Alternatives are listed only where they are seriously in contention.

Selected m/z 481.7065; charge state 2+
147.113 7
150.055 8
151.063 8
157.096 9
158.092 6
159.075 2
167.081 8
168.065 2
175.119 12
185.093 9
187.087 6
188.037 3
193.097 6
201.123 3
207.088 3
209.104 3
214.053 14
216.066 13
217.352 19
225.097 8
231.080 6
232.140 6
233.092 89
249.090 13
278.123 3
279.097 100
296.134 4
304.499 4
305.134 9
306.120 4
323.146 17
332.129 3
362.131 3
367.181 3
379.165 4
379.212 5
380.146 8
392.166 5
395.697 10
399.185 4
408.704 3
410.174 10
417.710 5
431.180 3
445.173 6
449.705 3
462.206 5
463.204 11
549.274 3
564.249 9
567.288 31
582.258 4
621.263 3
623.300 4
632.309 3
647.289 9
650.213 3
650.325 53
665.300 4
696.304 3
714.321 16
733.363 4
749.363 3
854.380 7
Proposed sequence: TM[Oxidation]M[Oxidation]STFGR (very strong)
PTMs: oxidation on M2 and oxidation on M3 | Chemical formula: C38H63N11O14S2 | Theoretical neutral mass: 961.3997 Da | Precursor mass error: -1.3 ppm | Intensity explained: 27% | Backbone bonds with an ion: 6 of 7 | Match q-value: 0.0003 | From protein: 1,25-dihydroxyvitamin D(3) 24-hydroxylase, mitochondrial (CYP24A1, Q07973) | Location: 244-251 | Order taken from the database: S4-T5
Interpreted peaks:
ion	m/z
y6-CH4SO	650.325
y5	567.288
y6	714.321
b2	249.090
y1	175.119
b2-CH4SO	185.093
y1-NH3	158.092
y2	232.140
b2-H2O	231.080
y3	379.212
y7-CH4SO++	399.185
b3-CH4SO	332.129
p-CH4SO++	449.705
y5-H2O	549.274
y7++	431.180
y6-H2O	696.304

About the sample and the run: The origin of the sample is Homo sapiens. Sample conditions: material: cells; extract: streptavidin pull-down of biotinylated proteins. The digesting enzyme was trypsin. Recorded on Q Exactive HF. Fragment peaks have been charge-reduced to 1+ wherever their charge could be determined.